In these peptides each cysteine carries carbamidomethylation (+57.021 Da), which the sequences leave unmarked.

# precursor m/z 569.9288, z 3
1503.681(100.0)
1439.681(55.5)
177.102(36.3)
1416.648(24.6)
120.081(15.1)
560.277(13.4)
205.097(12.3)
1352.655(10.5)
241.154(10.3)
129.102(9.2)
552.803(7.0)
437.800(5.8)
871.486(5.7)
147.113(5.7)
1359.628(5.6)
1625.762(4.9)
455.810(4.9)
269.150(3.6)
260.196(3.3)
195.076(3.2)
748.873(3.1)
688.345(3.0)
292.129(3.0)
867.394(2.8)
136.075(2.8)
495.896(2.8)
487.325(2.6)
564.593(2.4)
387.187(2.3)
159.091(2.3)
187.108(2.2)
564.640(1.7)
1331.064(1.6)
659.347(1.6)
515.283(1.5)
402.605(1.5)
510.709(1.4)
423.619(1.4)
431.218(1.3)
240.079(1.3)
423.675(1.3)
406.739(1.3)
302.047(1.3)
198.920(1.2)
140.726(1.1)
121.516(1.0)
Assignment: GFSGGM(+15.99)KDM(+15.99)YDQVLK, highly likely
Modified residues: oxidation on M6 and oxidation on M9
Molecular formula: C73H114N18O25S2
Monoisotopic mass: 1706.7644 Da
Precursor error: +0.1 ppm
Bond coverage: 6 of 14
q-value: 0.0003
Observed mass: 1706.765 Da
Peak identities:
- 120.081: imm(F)
- 129.102: y1-H2O
- 136.075: imm(Y)
- 147.113: y1
- 177.102: a2
- 205.097: b2
- 260.196: y2
- 292.129: b3
- 487.325: y4
- 1352.655: y12-CH4SO
- 1359.628: y11
- 1416.648: y12
- 1439.681: y13-CH4SO
- 1503.681: y13

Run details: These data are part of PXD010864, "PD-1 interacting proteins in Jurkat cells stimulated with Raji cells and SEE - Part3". The specimen is from Homo sapiens. Experimental condition: strain: Jurkat T cells with Raji B cells; material: cell lysate; extract: Strep-Tactin affinity purification of PD-1 complexes. Peptides were generated by digestion with trypsin. MS instrument: Orbitrap Fusion Lumos. These are deconvoluted peaks, so an ion of higher charge, the precursor included, can appear at its 1+ m/z.